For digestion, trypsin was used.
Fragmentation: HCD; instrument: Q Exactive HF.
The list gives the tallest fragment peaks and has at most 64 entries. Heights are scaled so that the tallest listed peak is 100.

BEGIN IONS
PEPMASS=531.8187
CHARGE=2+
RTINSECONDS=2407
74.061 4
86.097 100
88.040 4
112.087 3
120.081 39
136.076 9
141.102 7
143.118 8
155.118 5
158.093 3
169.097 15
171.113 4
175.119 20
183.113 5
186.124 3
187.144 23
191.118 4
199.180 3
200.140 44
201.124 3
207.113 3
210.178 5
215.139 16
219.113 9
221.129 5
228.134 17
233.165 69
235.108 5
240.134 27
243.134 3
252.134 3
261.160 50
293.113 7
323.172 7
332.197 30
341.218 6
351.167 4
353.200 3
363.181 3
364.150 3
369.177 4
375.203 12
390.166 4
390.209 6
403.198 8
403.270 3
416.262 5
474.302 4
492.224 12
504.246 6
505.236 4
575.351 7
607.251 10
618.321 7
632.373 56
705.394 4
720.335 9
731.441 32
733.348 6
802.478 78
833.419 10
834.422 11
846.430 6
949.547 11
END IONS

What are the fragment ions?
175.12 (y1 +R), 474.30 (y4 +TVV), 575.35 (y5 +T), 632.37 (y6 +G), 731.44 (y7 +V), 802.48 (y8 +A), 949.55 (y9 +F), 261.16 (b2 +IF), 332.20 (b3 +A), 158.09 (y1-NH3), 233.17 (a2), 143.12 (int(AV-CO)), 171.11 (int(AV)), 183.11 (int(TV-H2O)), 191.12 (int(FA-CO)), 201.12 (int(TV)), 219.11 (int(FA)), 228.13 (int(AVG)), 375.20 (int(FAVG)), 74.06 (T immonium), 86.10 (L/I immonium), 112.09 (R-NH3 immonium), 120.08 (F immonium)

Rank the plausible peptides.
1. IFAVGTTVVR (0.99)

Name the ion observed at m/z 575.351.
The signal at m/z 575.351 corresponds to y5, namely the last 5 residues (TTVVR), charge 1+.